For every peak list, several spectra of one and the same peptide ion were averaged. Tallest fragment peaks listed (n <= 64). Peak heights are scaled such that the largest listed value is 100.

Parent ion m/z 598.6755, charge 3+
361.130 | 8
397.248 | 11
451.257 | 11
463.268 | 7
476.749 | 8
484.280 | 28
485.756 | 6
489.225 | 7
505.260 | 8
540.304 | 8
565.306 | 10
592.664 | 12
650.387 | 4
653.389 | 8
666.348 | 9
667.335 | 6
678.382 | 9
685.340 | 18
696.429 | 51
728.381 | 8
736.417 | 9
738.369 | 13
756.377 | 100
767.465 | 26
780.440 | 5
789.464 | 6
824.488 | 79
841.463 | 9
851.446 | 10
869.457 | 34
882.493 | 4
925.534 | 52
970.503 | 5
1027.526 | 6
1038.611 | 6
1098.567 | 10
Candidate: N[Deamidated]TGSKPVALTGAVLSHIK - 99%
Modified residues: deamidation on N1
Elemental formula: C79H136N22O25
Monoisotopic mass: 1793.0047 Da
Share of listed intensity explained: 90%
What each peak is:
397.25  y3
484.28  y4
696.43  y6
767.47  y7
824.49  y8
925.53  y9
463.27  y9 2+
1038.61  y10
653.39  y13 2+
789.46  y16 2+
361.13  b4
489.23  b5
685.34  b7
756.38  b8
869.46  b9
970.50  b10
485.76  b10 2+
1027.53  b11
1098.57  b12
667.34  b7-H2O
738.37  b8-H2O
851.45  b9-H2O
476.75  b10-H2O 2+
505.26  b11-H2O 2+
728.38  a8
841.46  a9
592.66  precursor-H2O 3+
451.26  int. LSHI

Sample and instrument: The sample under study is from Zea mays. For these spectra the fragmentation method was CID.